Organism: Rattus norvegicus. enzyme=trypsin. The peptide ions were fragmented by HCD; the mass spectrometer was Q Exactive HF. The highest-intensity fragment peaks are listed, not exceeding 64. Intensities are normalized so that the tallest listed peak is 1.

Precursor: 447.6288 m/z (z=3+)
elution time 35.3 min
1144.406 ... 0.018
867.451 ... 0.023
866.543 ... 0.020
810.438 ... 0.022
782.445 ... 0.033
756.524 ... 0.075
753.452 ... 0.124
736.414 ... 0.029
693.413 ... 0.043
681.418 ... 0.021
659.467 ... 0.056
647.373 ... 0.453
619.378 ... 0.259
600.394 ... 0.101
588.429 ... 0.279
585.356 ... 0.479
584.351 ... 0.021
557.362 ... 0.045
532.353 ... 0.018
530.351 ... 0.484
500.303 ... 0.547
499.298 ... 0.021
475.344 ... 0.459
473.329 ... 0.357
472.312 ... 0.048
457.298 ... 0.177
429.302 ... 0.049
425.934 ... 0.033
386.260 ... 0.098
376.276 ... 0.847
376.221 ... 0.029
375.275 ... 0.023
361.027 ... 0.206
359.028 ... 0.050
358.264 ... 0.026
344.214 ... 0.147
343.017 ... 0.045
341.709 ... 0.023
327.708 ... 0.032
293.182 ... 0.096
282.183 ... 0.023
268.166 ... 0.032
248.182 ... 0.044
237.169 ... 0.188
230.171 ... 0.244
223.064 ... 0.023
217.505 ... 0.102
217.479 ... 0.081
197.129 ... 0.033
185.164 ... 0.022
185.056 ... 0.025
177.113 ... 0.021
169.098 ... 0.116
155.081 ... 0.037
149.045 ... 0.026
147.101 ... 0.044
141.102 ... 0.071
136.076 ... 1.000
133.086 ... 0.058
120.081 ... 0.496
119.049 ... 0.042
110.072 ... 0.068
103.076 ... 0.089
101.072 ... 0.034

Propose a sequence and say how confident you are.
(tmt)-NLQPAIVK(tmt) (99%)

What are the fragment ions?
imm Q: 101.072
intact tag: 230.171
internal-PAI: 282.183
b1: 344.214
y1-H2O: 358.264
y1: 376.276
a2: 429.302
b2: 457.298
y2: 475.344
a3: 557.362
b3: 585.356
y3: 588.429
y4: 659.467
b5-NH3: 736.414
b5: 753.452
y5: 756.524
b6: 866.543
Probable second peptide in the scan: (tmt)-GVNFYGPK(tmt) (3+, m/z 447.27): b2 386.260, y2 473.329, b3 500.303, y3 530.351, b4 647.373, y4 693.413, b5 810.438